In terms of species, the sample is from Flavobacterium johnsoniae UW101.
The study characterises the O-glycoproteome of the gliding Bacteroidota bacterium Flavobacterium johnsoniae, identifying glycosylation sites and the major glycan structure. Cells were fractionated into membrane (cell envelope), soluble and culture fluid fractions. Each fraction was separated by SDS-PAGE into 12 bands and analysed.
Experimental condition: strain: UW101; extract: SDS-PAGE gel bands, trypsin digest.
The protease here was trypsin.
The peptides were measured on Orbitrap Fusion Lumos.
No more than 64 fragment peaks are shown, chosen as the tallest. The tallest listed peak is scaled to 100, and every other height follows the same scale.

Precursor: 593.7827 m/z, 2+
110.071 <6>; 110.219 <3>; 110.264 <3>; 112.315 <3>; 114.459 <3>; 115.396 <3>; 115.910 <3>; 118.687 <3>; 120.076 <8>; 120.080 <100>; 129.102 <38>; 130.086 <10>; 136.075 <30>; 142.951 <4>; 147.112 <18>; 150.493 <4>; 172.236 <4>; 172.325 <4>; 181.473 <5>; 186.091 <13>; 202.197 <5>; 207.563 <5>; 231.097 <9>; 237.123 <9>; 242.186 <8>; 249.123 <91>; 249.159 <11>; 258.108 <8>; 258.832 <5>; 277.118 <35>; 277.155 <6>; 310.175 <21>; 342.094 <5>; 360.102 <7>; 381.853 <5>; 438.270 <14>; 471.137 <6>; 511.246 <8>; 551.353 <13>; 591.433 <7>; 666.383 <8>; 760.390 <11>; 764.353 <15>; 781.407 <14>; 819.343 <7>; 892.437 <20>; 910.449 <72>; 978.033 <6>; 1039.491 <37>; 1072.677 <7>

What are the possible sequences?
1) FEEDDLKYK - 99%

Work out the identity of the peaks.
  120.080 imm F
  129.102 y1-H2O
  130.086 y1-NH3
  136.075 imm Y
  147.112 y1
  242.186 int LK
  249.123 a2
  277.118 b2
  310.175 y2
  342.094 int EDD-H2O
  360.102 int EDD
  438.270 y3
  511.246 y8-H2O 2+
  551.353 y4
  666.383 y5
  781.407 y6
  892.437 y7-H2O
  910.449 y7
  1039.491 y8

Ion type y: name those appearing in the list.
y1, y2, y3, y4, y5, y6, y7 and y8.

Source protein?
Outer membrane protein beta-barrel domain-containing protein (Fjoh_1789, A5FIZ8), residues 278 to 286.